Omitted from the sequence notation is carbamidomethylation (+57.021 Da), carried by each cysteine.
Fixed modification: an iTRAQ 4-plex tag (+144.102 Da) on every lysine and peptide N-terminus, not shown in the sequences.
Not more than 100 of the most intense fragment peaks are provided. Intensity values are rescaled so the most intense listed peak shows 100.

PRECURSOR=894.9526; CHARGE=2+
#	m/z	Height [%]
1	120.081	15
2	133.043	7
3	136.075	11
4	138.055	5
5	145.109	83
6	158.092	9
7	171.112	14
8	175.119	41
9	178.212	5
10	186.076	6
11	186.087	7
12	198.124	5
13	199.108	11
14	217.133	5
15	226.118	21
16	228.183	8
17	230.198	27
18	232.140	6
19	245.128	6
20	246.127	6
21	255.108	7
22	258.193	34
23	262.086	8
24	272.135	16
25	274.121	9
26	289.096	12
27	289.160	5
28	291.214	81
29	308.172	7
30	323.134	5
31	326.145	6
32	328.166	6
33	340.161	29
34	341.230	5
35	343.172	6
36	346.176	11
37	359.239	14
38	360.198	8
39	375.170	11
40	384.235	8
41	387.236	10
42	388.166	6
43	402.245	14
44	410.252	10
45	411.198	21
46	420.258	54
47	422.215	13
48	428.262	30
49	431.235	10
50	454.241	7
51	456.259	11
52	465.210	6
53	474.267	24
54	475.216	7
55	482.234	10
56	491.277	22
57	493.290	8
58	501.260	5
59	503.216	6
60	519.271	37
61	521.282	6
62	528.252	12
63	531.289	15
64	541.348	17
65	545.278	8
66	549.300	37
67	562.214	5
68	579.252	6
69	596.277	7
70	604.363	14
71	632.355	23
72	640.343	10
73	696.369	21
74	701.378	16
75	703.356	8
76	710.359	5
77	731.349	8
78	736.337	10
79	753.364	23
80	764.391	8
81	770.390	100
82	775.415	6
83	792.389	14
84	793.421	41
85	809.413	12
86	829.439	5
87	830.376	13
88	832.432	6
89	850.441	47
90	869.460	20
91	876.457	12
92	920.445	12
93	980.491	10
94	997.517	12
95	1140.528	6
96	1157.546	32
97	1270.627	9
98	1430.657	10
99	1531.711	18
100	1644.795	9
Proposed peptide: ITCLCQVPQNAANR [confident]
Modified residues: only the fixed ones
Elemental formula: C70[13C]3H125N24[15N]O23S2
Theoretical neutral mass: 1787.8893 Da
Precursor mass error: +0.8 ppm
Share of listed intensity explained: 48%
Bonds covered: 12 of 13
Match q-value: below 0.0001
Protein's organism: Mus musculus
Interpreted peaks:
133.043,immonium C(cam)
145.109,whole tag
158.092,y1-NH3
175.119,y1
230.198,a1
258.193,b1
272.135,y2-NH3
289.160,y2
340.161,internal PQN
341.230,b2-H2O
343.172,y3-NH3
359.239,b2
360.198,y3
375.170,internal TCL
388.166,internal CQV
411.198,internal PQNA
431.235,y4
482.234,internal PQNAA
491.277,a3
501.260,b3-H2O
519.271,b3
528.252,y5-NH3
545.278,y5
562.214,internal CLCQ
596.277,internal PQNAAN
604.363,a4
632.355,b4
753.364,y7-NH3
764.391,a5
770.390,y7
792.389,b5
869.460,y8
920.445,b6
980.491,y9-NH3
997.517,y9
1140.528,y10-NH3
1157.546,y10
1270.627,y11
1430.657,y12
1531.711,y13

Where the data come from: Species: Mus musculus. Sample conditions: material: sperm; itraq mix: Cmtm4 knockout and wild type. The digest was prepared with trypsin. Instrument: Q Exactive.